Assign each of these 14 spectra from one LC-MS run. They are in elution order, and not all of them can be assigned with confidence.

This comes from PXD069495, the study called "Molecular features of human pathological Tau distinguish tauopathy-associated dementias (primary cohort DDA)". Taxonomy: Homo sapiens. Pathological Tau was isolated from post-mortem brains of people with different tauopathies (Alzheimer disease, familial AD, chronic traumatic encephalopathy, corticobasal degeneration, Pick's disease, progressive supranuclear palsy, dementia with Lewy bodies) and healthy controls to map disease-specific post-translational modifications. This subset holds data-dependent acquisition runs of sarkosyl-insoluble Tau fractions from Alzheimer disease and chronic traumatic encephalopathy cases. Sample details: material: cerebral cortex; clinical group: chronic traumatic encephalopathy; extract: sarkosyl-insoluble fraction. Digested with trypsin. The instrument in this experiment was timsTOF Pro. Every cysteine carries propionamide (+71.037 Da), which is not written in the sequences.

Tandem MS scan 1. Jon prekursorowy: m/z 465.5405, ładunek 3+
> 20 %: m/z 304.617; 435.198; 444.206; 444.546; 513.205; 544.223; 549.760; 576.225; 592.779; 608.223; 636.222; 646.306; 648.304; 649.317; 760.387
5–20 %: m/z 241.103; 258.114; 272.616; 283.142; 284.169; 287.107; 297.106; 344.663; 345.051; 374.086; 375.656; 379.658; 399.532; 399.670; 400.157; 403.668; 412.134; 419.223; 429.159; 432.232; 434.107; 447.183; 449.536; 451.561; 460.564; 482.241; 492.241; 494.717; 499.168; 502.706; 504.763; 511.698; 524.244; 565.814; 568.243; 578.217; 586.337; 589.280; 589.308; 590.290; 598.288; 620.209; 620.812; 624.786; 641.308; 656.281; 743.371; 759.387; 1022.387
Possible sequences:
- [Formyl]-MHDSHLGSEEPK (65%)
Explained peaks: [(297.106, "b2"), (403.668, "b7++"), (412.134, "b3"), (447.183, "b8++"), (492.241, "y9++"), (499.168, "b4"), (502.706, "b9-H2O++"), (511.698, "b9++"), (549.760, "y10++"), (576.225, "b10++"), (589.280, "y5"), (608.223, "a5"), (636.222, "b5"), (646.306, "y6"), (759.387, "y7"), (1022.387, "b9")]

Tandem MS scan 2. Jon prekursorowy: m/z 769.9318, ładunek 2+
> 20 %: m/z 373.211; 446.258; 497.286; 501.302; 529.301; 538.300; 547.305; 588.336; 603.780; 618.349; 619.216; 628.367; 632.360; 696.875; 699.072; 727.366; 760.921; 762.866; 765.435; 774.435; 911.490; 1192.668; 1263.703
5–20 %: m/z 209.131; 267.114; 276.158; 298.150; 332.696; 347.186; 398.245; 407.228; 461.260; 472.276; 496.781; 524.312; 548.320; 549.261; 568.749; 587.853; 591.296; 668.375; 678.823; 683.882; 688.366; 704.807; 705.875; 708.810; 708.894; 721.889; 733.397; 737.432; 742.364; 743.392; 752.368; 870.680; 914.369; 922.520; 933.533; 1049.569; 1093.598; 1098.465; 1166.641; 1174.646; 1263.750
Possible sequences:
- TK[Methyl]EGVVHGVATVAEK (45%)
- TKE[Methyl]GVVHGVATVAEK (40%)
Explained peaks (best match): [(276.158, "y2"), (347.186, "y3"), (373.211, "b3"), (446.258, "y4"), (461.260, "b9++"), (496.781, "b10++"), (501.302, "a5"), (529.301, "b5"), (538.300, "b11-H2O++"), (547.305, "y5"), (588.336, "b12-NH3++"), (618.349, "y6"), (628.367, "b6"), (632.360, "b13++"), (688.366, "b14-NH3++"), (696.875, "b14++"), (737.432, "a7"), (760.921, "p-H2O++"), (765.435, "b7"), (774.435, "y8"), (911.490, "y9"), (1093.598, "b11"), (1166.641, "y12"), (1174.646, "b12-H2O"), (1192.668, "b12"), (1263.703, "b13")]

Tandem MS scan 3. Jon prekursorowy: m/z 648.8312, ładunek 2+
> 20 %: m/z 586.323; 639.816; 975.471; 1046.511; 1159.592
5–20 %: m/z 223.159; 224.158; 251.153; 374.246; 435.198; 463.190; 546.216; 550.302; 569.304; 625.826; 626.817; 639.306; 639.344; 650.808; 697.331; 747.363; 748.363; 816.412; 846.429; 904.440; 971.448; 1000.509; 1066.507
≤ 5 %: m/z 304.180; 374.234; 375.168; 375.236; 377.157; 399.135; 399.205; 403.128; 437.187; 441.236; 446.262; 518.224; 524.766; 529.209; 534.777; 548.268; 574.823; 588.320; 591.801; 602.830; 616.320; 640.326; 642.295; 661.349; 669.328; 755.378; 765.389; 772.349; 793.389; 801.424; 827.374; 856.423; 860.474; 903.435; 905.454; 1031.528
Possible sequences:
- HIAEVS[Formyl]QEVTR (75%)
- HIAEVSQEVT[Formyl]R (5%)
Explained peaks (best match): [(223.159, "a2"), (251.153, "b2"), (304.180, "b3-H2O"), (375.236, "y3"), (550.302, "b5"), (639.816, "p-H2O++"), (640.326, "p-NH3++"), (747.363, "y6"), (765.389, "a7"), (793.389, "b7"), (846.429, "y7"), (975.471, "y8"), (1046.511, "y9"), (1159.592, "y10")]

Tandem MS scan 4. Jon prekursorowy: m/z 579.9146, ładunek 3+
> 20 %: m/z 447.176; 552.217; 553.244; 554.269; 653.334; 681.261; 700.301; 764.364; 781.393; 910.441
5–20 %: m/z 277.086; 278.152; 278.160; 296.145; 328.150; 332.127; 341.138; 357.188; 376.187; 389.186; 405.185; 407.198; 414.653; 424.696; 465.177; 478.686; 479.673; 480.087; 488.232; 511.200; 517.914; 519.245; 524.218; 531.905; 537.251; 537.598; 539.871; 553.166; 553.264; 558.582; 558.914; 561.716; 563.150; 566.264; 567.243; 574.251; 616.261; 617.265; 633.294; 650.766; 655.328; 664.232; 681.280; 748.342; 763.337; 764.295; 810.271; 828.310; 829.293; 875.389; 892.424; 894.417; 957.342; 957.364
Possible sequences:
- KM[Dioxidation]EMEM[Oxidation]EQVFEMK (50%)
- KMEM[Dioxidation]EM[Oxidation]EQVFEMK (35%)
Explained peaks (best match): [(277.086, "EM[Oxidation] internal"), (278.152, "y2"), (332.127, "b5-H2O++"), (341.138, "b5++"), (376.187, "VFE internal"), (389.186, "y3-H2O"), (407.198, "y3"), (414.653, "b6++"), (537.251, "y4-NH3"), (552.217, "b4"), (553.166, "M[Dioxidation]EME internal"), (554.269, "y4"), (558.582, "p-CH4SO+++"), (558.914, "p-CH4SO+++ 13C"), (574.251, "p-NH3+++"), (650.766, "y10-NH3++"), (653.334, "y5"), (664.232, "b5-NH3"), (681.261, "b5"), (764.295, "b6-CH4SO"), (764.364, "y6-NH3"), (781.393, "y6"), (828.310, "b6"), (892.424, "y7-H2O"), (910.441, "y7"), (957.342, "b7")]

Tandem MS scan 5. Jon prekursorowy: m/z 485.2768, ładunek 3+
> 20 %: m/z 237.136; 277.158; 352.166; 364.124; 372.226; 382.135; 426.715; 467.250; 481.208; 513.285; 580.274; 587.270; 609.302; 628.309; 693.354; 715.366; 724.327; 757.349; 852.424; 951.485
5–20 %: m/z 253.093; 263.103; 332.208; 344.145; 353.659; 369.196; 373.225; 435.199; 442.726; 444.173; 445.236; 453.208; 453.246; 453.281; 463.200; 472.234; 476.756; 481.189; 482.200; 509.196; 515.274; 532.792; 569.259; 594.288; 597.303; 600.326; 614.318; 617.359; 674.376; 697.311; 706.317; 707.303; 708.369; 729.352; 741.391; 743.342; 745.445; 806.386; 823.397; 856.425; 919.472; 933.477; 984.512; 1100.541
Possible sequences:
- IIYIVHDEVKD[Dehydrated]K (75%)
Explained peaks: [(344.145, "DEV internal"), (364.124, "HDE-H2O internal"), (372.226, "y3"), (382.135, "HDE internal"), (426.715, "y7++"), (453.281, "y4-H2O"), (467.250, "y8-H2O++"), (481.208, "VHDE internal"), (513.285, "YIVH internal"), (532.792, "y9++"), (614.318, "y10++"), (715.366, "y6"), (852.424, "y7"), (933.477, "y8-H2O"), (951.485, "y8")]

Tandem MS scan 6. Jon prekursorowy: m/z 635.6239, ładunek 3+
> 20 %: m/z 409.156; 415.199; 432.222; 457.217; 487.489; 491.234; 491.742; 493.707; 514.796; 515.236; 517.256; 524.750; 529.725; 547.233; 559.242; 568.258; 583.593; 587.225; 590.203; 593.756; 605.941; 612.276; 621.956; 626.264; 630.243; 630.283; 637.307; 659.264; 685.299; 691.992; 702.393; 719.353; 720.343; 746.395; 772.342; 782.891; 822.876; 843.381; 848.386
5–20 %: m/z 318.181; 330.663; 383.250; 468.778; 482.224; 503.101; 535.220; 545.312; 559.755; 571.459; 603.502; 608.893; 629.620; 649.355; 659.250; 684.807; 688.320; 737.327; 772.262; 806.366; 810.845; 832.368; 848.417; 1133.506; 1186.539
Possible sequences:
- EREDEIAT[Dehydrated]MECINNGK (80%)
Explained peaks: [(318.181, "y3"), (415.199, "b3"), (432.222, "y4"), (545.312, "y5"), (593.756, "b10++"), (629.620, "p-H2O+++"), (659.264, "b5"), (688.320, "y12++"), (719.353, "y6"), (737.327, "b12++"), (772.342, "b6"), (843.381, "b7"), (848.386, "y7"), (1133.506, "y10")]

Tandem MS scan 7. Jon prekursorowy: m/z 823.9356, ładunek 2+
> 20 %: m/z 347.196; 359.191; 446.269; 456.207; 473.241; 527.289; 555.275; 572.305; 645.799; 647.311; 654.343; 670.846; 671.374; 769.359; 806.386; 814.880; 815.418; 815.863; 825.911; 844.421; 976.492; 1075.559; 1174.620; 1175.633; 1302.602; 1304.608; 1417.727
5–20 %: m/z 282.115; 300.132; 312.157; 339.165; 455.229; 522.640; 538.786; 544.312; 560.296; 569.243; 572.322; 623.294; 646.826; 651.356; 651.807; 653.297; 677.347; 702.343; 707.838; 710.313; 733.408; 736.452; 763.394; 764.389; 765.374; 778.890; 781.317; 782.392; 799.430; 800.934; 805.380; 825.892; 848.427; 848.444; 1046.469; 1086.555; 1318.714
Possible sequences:
- TKENVVQS[Formyl]VTSVAEK (80%)
- TKENVVQSVTS[Formyl]VAEK (5%)
Explained peaks (best match): [(347.196, "y3"), (359.191, "b3"), (446.269, "y4"), (455.229, "b4-H2O"), (456.207, "b4-NH3"), (473.241, "b4"), (544.312, "a5"), (555.275, "b5-NH3"), (572.305, "b5"), (654.343, "b6-NH3"), (671.374, "b6"), (677.347, "b13-H2O++"), (733.408, "y7"), (782.392, "b7-NH3"), (799.430, "b7"), (815.418, "p-NH3++"), (848.444, "y8"), (976.492, "y9"), (1075.559, "y10"), (1174.620, "y11"), (1175.633, "y11 13C"), (1417.727, "y13")]

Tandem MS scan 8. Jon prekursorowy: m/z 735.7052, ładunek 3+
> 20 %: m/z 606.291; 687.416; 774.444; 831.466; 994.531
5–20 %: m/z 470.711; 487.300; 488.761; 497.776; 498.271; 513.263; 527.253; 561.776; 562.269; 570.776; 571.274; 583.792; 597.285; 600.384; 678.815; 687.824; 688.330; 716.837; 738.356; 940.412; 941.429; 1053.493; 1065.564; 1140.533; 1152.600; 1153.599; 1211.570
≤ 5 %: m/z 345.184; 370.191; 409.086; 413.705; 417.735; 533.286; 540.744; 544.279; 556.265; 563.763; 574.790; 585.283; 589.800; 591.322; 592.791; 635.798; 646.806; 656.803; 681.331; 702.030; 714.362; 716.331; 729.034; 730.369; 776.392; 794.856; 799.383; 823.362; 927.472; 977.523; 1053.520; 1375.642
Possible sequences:
- [Formyl]-KHEALMSDLSAYGSSIQALR (50%)
- K[Formyl]HEALMSDLSAYGSSIQALR (10%)
Explained peaks (best match): [(470.711, "b8++"), (487.300, "y4"), (488.761, "y9-H2O++"), (497.776, "y9++"), (527.253, "b9++"), (533.286, "y10++"), (570.776, "b10++"), (571.274, "b10++ 13C"), (597.285, "b11-H2O++"), (600.384, "y5"), (606.291, "b11++"), (678.815, "b12-H2O++"), (687.416, "y6"), (687.824, "b12++"), (688.330, "b12++ 13C"), (716.331, "b13++"), (716.837, "b13++ 13C"), (738.356, "b6"), (774.444, "y7"), (794.856, "b15-NH3++"), (831.466, "y8"), (940.412, "b8"), (994.531, "y9"), (1053.493, "b9"), (1065.564, "y10"), (1140.533, "b10"), (1152.600, "y11"), (1153.599, "y11 13C"), (1211.570, "b11")]

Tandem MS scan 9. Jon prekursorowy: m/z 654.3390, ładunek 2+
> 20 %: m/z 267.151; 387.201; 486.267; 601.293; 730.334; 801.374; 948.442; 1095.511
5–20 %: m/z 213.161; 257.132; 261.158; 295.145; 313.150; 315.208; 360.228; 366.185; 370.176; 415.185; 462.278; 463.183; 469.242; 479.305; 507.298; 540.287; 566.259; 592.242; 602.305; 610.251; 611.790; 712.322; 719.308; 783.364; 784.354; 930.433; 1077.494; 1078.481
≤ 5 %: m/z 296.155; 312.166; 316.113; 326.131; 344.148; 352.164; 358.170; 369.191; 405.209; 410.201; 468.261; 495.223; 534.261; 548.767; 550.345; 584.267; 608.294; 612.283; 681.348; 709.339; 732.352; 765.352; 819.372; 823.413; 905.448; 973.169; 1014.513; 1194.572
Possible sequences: none found

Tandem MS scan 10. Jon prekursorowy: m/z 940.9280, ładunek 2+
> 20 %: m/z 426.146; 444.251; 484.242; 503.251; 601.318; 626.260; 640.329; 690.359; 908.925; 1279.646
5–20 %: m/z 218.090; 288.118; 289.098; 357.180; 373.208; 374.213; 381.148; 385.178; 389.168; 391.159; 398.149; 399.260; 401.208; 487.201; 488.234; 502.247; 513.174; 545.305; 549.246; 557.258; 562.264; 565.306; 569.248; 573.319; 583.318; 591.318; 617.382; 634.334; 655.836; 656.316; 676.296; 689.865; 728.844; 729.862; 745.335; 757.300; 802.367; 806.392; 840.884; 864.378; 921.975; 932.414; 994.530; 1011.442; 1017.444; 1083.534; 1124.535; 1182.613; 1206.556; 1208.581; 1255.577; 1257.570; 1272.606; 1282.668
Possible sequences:
- [Formyl]-MHESLMLFDSICNNK (80%)
- MHES[Formyl]LMLFDSICNNK (10%)
Explained peaks (best match): [(398.149, "a3"), (426.146, "b3"), (513.174, "b4"), (549.246, "y4"), (626.260, "b5"), (757.300, "b6"), (864.378, "y7"), (932.414, "p-NH3++"), (1011.442, "y8"), (1017.444, "b8"), (1124.535, "y9"), (1255.577, "y10")]

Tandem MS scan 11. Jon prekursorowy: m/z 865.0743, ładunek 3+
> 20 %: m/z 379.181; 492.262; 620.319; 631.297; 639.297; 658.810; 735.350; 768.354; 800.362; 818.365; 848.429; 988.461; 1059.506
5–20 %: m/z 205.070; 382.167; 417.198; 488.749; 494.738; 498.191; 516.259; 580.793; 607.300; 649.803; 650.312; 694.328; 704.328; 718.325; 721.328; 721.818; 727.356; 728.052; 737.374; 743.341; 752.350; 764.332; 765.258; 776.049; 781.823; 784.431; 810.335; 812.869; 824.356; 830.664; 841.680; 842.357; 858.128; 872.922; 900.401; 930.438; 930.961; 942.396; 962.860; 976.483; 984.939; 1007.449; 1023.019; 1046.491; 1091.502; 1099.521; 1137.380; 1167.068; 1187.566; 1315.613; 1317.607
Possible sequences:
- YTEHSTVGLAQQWDQLDQLGM[Oxidation]R selected as M+1 (55%)
- YTEHSTVGLAQQ[Deamidated]WDQLDQLGM[Oxidation]R (30%)
Explained peaks (best match): [(379.181, "y3"), (488.749, "y8++"), (492.262, "y4"), (494.738, "b9++"), (607.300, "y10-CH4SO++"), (620.319, "y5"), (639.297, "y10++"), (649.803, "b12-NH3++"), (694.328, "y11-H2O++"), (718.325, "y6-NH3"), (735.350, "y6"), (784.431, "y7-CH4SO"), (800.362, "b7-H2O"), (818.365, "b7"), (848.429, "y7"), (976.483, "y8"), (988.461, "b9"), (1059.506, "b10"), (1091.502, "y9"), (1187.566, "b11"), (1315.613, "b12")]

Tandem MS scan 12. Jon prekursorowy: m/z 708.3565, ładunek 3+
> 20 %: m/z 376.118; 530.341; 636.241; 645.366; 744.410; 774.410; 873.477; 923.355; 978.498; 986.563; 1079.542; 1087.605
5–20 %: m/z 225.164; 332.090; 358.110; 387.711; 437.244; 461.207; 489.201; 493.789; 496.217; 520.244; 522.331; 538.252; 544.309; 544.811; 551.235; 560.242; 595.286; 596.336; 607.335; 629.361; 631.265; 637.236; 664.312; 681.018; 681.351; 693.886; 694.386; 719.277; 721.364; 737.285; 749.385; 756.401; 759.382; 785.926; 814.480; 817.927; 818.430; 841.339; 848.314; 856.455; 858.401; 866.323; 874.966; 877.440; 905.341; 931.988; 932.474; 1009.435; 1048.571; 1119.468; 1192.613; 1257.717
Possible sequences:
- [Formyl]-MTDIM[Oxidation]TEGITIVEDINKR (75%)
- MT[Formyl]DIM[Oxidation]TEGITIVEDINKR (5%)
Explained peaks (best match): [(358.110, "b3-H2O"), (376.118, "b3"), (387.711, "y6++"), (437.244, "y7++"), (461.207, "a4"), (489.201, "b4"), (493.789, "y8++"), (530.341, "y4"), (544.309, "y9++"), (544.811, "y9++ 13C"), (629.361, "y11++"), (636.241, "b5"), (645.366, "y5"), (693.886, "y12++"), (694.386, "y12++ 13C"), (719.277, "b6-H2O"), (737.285, "b6"), (744.410, "y13++"), (756.401, "y6-H2O"), (774.410, "y6"), (785.926, "y14-CH4SO++"), (817.927, "y14++"), (818.430, "y14++ 13C"), (848.314, "b7-H2O"), (856.455, "y7-NH3"), (866.323, "b7"), (873.477, "y7"), (905.341, "b8-H2O"), (923.355, "b8"), (931.988, "y16++"), (986.563, "y8"), (1087.605, "y9"), (1119.468, "b10-H2O"), (1257.717, "y11")]

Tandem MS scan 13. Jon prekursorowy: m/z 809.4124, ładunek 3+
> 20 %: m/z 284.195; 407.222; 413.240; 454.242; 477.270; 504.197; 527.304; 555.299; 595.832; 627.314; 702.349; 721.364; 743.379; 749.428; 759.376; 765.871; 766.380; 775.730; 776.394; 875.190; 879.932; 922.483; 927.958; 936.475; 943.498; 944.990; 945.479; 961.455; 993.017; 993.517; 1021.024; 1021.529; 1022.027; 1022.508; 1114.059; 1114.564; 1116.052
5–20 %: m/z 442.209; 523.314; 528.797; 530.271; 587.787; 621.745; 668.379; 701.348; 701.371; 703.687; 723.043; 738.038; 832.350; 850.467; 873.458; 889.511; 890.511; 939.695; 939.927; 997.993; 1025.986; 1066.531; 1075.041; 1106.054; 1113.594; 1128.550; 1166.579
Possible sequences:
- TPWGIIEVENLN[Deamidated]HCEFALLR (75%)
- TPWGIIEVEN[Deamidated]LNHCEFALLR (20%)
Explained peaks (best match): [(284.195, "GII internal"), (413.240, "GIIE internal"), (442.209, "b4"), (454.242, "PWGI internal"), (530.271, "y8++"), (555.299, "b5"), (587.787, "y9++"), (668.379, "b6"), (701.348, "y11++"), (743.379, "y18+++"), (765.871, "y12++"), (766.380, "y12++ 13C"), (775.730, "y19+++"), (879.932, "y14++"), (922.483, "y7"), (927.958, "y15-NH3++"), (936.475, "y15++"), (993.017, "y16++"), (993.517, "y16++ 13C"), (1021.529, "y17++"), (1022.027, "y17++ 13C"), (1106.054, "y18-NH3++"), (1114.564, "y18++")]

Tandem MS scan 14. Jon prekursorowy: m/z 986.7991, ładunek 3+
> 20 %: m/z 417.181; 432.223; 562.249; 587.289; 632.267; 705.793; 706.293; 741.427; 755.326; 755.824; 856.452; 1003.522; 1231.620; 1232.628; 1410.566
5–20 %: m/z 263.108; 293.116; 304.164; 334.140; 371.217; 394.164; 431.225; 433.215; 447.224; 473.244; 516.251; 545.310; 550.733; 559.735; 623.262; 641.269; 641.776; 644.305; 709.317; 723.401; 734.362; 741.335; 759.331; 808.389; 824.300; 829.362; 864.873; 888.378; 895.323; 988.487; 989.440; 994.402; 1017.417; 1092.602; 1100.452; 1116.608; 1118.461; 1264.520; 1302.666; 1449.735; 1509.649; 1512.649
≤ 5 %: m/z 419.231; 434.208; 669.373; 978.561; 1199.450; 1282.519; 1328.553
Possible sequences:
- [Formyl]-TVGMVAGDEETYEVFADLFDPVIQER (70%)
- T[Formyl]VGMVAGDEETYEVFADLFDPVIQER (10%)
Explained peaks (best match): [(293.116, "YE internal"), (304.164, "y2"), (334.140, "FAD internal"), (371.217, "y6++"), (394.164, "ETY internal"), (417.181, "b4"), (432.223, "y3"), (447.224, "EVFA internal"), (516.251, "b5"), (545.310, "y4"), (587.289, "b6"), (644.305, "b7"), (723.401, "y6-H2O"), (741.335, "b8-H2O"), (741.427, "y6"), (759.331, "b8"), (856.452, "y7"), (888.378, "b9"), (1003.522, "y8"), (1017.417, "b10"), (1100.452, "b11-H2O"), (1116.608, "y9"), (1118.461, "b11"), (1231.620, "y10"), (1232.628, "y10 13C"), (1302.666, "y11"), (1410.566, "b13"), (1449.735, "y12"), (1509.649, "b14")]